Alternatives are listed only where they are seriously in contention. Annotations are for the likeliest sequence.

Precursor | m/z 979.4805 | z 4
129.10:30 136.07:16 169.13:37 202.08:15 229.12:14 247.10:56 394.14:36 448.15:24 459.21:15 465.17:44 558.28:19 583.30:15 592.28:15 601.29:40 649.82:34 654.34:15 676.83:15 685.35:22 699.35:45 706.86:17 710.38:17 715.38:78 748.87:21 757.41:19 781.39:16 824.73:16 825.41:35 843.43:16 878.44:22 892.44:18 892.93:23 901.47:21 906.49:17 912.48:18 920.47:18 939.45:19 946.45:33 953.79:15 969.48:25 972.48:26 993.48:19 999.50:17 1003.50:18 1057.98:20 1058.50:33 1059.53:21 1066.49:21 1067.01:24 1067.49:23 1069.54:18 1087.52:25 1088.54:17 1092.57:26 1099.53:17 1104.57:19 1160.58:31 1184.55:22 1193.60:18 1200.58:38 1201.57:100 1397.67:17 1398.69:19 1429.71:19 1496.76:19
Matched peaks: 247.10 y2 +NN | 394.14 y3 +M[Oxidation] | 465.17 y4 +A | 1066.49 y20^2+ | 229.12 b2 +LD | 459.21 b4 +TE | 558.28 b5 +V | 901.47 b8 +KNT | 1087.52 b10 +N[Deamidated]A | 1201.57 b11 +N | 601.29 b11^2+ | 649.82 b12^2+ +P | 1397.67 b13 +V | 699.35 b13^2+ | 1496.76 b14 +V | 748.87 b14^2+ | 892.44 b17^2+ +ATD | 448.15 y4-NH3 | 1057.98 y20-NH3^2+ | 1184.55 b11-NH3 | 592.28 b11-H2O^2+ | 1059.53 a10 | 583.30 internal PVVATD
Candidate: LDTEVKNTN[Deamidated]ANPVVATDPVAAKPDNLANFSNEVAM[Oxidation]NN
Conf.: uncertain
Next best: LDTEVKN[Deamidated]TNANPVVATDPVAAKPDNLANFSNEVAM[Oxidation]NN (outside chance); LDTEVKNTNAN[Deamidated]PVVATDPVAAKPDNLANFSNEVAM[Oxidation]NN (outside chance)
Too few site-determining ions to place the modification firmly.
Source protein: SWI/SNF global transcription activator complex subunit SWP82 (SWP82, P43554)
Location: 587-623
Organism: Saccharomyces cerevisiae
Neutral mass: 3913.893 Da

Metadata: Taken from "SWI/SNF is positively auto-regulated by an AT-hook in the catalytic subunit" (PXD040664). Taxon: Saccharomyces cerevisiae. Sample details: material: purified SWI/SNF complex bound to nucleosomes; treatment: BS3 crosslinking; dose: 115 uM BS3; time: 2 h crosslinking. The peptides result from digestion with trypsin. How were the spectra acquired? On LTQ Orbitrap Elite, using HCD.